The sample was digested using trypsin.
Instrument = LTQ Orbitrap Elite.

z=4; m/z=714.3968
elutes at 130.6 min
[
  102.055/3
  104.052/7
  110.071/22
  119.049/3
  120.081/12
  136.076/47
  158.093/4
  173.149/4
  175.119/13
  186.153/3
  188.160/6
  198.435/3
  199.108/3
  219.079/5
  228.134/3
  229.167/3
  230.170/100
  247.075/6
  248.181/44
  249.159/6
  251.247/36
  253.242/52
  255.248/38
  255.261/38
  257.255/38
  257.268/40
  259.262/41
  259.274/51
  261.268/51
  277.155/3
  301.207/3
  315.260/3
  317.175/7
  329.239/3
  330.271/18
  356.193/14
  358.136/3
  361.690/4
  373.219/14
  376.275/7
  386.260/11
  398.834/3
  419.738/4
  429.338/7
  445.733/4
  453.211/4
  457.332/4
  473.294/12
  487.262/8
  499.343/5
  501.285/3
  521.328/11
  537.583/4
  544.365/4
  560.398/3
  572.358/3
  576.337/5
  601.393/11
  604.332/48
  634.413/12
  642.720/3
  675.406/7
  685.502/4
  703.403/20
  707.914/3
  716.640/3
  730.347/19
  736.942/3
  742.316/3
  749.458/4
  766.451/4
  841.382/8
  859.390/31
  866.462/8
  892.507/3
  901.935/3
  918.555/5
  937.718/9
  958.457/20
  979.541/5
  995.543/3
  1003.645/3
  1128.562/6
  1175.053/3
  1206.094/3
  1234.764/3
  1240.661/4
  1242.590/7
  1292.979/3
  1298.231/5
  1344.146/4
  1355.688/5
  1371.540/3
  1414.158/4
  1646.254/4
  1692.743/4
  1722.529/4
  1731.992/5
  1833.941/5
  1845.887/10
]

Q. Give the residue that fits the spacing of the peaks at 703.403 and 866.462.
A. Gap of 163.059 observed, consistent with residue mass 163.063 for tyrosine (Y).

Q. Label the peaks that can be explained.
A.
175.12	y_1
373.22	y_3
487.26	y_4
730.35	y_6
859.39	y_7
958.46	y_8
1128.56	y_10
1355.69	y_12
247.08	b_2
604.33	b_3
703.40	b_4
866.46	b_5
979.54	b_6
576.34	b_10+++
892.51	b_11++
158.09	y_1-NH3
356.19	y_3-NH3
841.38	y_7-H2O
219.08	a_2
675.41	a_4
358.14	internal NEN
572.36	internal DK[+229.1629]V
634.41	internal LYK[+229.1629]
102.06	immonium E
104.05	immonium M
136.08	immonium Y
230.17	whole tag

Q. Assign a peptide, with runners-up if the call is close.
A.
* MDK[+229.1629]VYLYK[+229.1629]LNGLVENENPTR [0.99]

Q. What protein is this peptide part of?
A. Vitellogenin (MGAL_10B083961, A0A8B6F3S5), residues 72 to 91.

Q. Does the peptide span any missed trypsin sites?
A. Cleavage did not occur after K3 and K8; the total is 2.